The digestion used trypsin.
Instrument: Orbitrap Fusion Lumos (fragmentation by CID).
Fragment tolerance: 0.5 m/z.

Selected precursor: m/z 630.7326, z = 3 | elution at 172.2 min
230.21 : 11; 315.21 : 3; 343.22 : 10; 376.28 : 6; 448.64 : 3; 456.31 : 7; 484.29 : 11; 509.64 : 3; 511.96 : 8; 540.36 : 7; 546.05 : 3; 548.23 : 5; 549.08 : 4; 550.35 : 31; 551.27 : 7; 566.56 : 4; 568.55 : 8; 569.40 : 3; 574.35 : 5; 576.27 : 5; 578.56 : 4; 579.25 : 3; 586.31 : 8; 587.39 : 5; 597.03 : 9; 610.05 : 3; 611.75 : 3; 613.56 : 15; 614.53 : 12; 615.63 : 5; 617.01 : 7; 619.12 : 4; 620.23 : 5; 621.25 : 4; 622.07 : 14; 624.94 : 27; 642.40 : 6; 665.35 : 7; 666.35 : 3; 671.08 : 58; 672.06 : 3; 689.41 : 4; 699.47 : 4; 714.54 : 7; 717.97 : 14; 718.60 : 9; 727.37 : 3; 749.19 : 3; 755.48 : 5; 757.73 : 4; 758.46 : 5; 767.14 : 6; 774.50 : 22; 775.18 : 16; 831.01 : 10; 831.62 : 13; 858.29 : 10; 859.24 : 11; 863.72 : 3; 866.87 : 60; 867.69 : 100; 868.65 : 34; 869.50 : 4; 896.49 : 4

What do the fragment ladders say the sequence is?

With a charge of 3+, the precursor at m/z 630.7326 amounts to 1889.176 Da as a neutral molecule.

y series, read from the C-terminus, starting from water plus a proton (19.018):
y1 376.28: +357.26 = K(+229.16)
y3 550.35: +174.07 = possibly S + S
y4 665.35: +115.00 = D
Interval from the last y ion to the full peptide (MH+): 1224.83 = a gap that this step does not resolve

The b series is read from the N-terminus and starts from a proton (1.007):
b1 343.22: +342.21 = L/I with the terminal +229.16
b2 456.31: +113.09 = L/I
b ion 642.40: +186.09 = a gap that may be W, or A + D, or E + G, or S + V (this step gives no order)
b ion 755.48: +113.08 = L/I

Joining the ladders at b 755.48 and y 665.35: 470.36 = a gap that may be K(+229.16) + L/I (this step gives no order)

The steps fix (tmt)-LL(186.09 Da)L(470.36 Da)D(174.07 Da)K(tmt), where a mass stands for residues that they leave open. L = Leu or Ile.

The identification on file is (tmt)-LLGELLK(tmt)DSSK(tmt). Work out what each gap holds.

GE accounts for the 186.09 gap (calc. 186.064).
LK(tmt) accounts for the 470.36 gap (calc. 470.342).
SS accounts for the 174.07 gap (calc. 174.064).
Peptide mass: 1889.181 Da (calculated).

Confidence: confident, 99%
What each peak is:
343.22	b1
376.28	y1
456.31	b2
511.96	y5(2+)
550.35	y3
551.27	y3 13C
568.55	y6(2+)
613.56	b7(2+)
642.40	b4
665.35	y4
666.35	y4 13C
671.08	b8(2+)
689.41	y8(2+)
714.54	b9(2+)
717.97	y9(2+)
755.48	b5
774.50	y10(2+)